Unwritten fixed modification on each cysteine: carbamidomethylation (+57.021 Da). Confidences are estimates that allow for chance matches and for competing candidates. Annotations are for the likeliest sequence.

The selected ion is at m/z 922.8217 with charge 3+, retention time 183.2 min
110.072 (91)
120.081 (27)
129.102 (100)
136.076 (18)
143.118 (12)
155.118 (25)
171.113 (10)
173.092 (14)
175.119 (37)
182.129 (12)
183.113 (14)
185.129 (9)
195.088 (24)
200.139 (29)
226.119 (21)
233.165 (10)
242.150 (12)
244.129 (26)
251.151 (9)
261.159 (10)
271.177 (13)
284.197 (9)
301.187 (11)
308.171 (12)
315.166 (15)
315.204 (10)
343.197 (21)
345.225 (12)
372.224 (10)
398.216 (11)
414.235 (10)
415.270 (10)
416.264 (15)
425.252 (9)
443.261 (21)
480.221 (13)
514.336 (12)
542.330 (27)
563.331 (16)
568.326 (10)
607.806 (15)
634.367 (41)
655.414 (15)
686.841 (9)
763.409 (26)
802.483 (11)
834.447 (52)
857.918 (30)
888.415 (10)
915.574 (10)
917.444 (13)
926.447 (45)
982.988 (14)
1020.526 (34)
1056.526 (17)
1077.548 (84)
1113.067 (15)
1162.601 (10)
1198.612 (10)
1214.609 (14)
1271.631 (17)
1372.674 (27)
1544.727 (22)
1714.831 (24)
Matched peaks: 175.119: y1, 345.225: y3, 416.264: y4, 563.331: y5, 634.367: y6, 763.409: y7, 834.447: y8, 1020.526: y9, 1077.548: y10, 1214.609: y11, 607.806: y11^2+, 1271.631: y12, 1372.674: y13, 686.841: y13^2+, 1544.727: y15, 1714.831: y17, 857.918: y17^2+, 926.447: y18^2+, 982.988: y19^2+, 1056.526: y20^2+, 1113.067: y21^2+, 1162.601: y22^2+, 200.139: b2, 301.187: b3, 372.224: b4, 443.261: b5, 542.330: b6, 655.414: b7, 802.483: b8, 915.574: b9, 271.177: y2-NH3, 917.444: y18-H2O^2+, 182.129: b2-H2O, 183.113: b2-NH3, 425.252: b5-H2O, 514.336: a6, 143.118: int(AV-CO), 171.113: int(AV), 173.092: int(AT), 195.088: int(HG), 226.119: int(ATA-H2O), 233.165: int(IF-CO), 242.150: int(AAV), 244.129: int(ATA), 251.151: int(LH), 261.159: int(IF), 284.197: int(AVI), 308.171: int(LHG), 315.166: int(ATAA), 343.197: int(TAAV), 398.216: int(FLH), 110.072: imm(H), 120.081: imm(F)
Top candidate: KATAAVIFLHGLGDTGHGWAEAFAGIR (confidence 99%)
Calculated monoisotopic mass: 2765.4402 Da; Intensity explained: 83%; Bonds covered: 22 of 26; Protein's organism: Homo sapiens; Precursor neutral mass: 2765.443 Da

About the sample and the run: Biological source: Homo sapiens. Peptides were generated by digestion with trypsin. Fragmentation was carried out by HCD.